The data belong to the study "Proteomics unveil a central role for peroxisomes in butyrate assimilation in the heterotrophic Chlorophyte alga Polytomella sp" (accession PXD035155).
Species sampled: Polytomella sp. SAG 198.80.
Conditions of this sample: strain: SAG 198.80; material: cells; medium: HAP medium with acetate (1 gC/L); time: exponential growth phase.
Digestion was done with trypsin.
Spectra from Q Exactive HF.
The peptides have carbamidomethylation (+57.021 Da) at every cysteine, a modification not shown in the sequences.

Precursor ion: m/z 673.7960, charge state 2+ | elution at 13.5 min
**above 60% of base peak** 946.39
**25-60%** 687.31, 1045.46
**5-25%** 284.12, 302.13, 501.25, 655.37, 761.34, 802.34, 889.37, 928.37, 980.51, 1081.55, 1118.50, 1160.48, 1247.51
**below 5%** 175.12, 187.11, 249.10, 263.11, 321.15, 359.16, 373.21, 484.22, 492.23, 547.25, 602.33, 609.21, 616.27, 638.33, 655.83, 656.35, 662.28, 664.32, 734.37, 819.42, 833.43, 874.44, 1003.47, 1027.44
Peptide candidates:
1. VSDVGSDADYYR | 99%
Formula: C57H83N15O23 | Monoisotopic mass: 1345.5786 Da | From protein: ACT domain-containing protein (PPAR00522_LOCUS12570, A0A7S0V0Y4) | Position in protein: 389-400 | Residues whose order the peaks leave open: none
Ions assigned:
y8: 946.39
y9: 1045.46
y5: 687.31
y10: 1160.48
y11: 1247.51
y7: 889.37
y3: 501.25
y6: 802.34
y8-H2O: 928.37
b3: 302.13
b3-H2O: 284.12
y4: 616.27
b2: 187.11
y1: 175.12
y9-H2O: 1027.44
y3-NH3: 484.22
internal-SDVG: 359.16
y2-NH3: 321.15
Likely also present: QHTFVETESIR (2+), giving y6 734.37, y7 833.43, y8 980.51, y9 1081.55